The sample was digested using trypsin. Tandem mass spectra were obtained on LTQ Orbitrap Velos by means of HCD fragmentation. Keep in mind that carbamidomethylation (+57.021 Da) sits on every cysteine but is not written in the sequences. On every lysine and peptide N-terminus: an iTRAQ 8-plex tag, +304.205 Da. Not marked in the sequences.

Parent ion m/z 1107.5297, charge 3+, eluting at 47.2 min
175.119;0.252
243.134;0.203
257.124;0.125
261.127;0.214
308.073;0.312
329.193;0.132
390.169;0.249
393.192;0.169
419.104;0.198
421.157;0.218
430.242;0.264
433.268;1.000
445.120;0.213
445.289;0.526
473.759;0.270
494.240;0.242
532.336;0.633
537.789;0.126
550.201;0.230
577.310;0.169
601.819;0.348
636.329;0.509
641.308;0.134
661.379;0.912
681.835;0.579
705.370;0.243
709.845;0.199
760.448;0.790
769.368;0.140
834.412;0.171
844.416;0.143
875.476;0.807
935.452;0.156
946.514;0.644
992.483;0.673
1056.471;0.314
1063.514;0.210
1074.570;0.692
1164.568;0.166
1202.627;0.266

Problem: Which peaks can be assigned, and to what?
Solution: {"175.119": "y1 +R", "393.192": "y3 +AM(ox)", "494.240": "y4 +T", "641.308": "y5 +F", "769.368": "y6 +Q", "1056.471": "y9 +GTE", "433.268": "b1 +Q", "532.336": "b2 +V", "661.379": "b3 +E", "760.448": "b4 +V", "875.476": "b5 +D", "946.514": "b6 +A", "1074.570": "b7 +Q", "1202.627": "b8 +Q", "329.193": "y3-CH4SO", "430.242": "y4-CH4SO", "577.310": "y5-CH4SO", "705.370": "y6-CH4SO", "834.412": "y7-CH4SO", "935.452": "y8-CH4SO", "992.483": "y9-CH4SO", "1063.514": "y10-CH4SO", "1164.568": "y11-CH4SO", "243.134": "int(LE)", "257.124": "int(QQ)", "261.127": "int(M(ox)L)", "308.073": "int(CM(ox))", "390.169": "int(M(ox)LE)", "421.157": "int(CM(ox)L)", "550.201": "int(CM(ox)LE)"}

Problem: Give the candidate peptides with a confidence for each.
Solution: QVEVDAQQCM(ox)LEILDTAGTEQFTAM(ox)R - 0.99

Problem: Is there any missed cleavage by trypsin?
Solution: The peptide contains none.